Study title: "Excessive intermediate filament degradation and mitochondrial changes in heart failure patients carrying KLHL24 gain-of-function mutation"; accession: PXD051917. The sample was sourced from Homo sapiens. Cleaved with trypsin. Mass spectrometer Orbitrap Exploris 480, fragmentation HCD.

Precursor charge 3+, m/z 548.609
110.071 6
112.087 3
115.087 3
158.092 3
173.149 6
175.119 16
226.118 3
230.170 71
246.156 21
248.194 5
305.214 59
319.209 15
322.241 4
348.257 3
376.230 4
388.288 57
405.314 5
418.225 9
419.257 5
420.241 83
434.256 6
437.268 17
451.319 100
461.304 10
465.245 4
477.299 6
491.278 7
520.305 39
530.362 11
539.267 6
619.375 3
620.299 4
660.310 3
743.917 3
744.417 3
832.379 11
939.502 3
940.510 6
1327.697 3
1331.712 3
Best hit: [+304.2071]-C[+57.0215]QQLQQEYSR
Assignment confidence: low
Other candidates: [+304.2071]-ASRRC[+57.0215]WTC[+57.0215]SR (very low)
The evidence is split between these peptides.
Neutral mass: 1642.805 Da
Identified fragments under the best match:
Imm-R-NH3: 112.087
y1-NH3: 158.092
y1: 175.119
tag ion: 305.214
b1: 465.245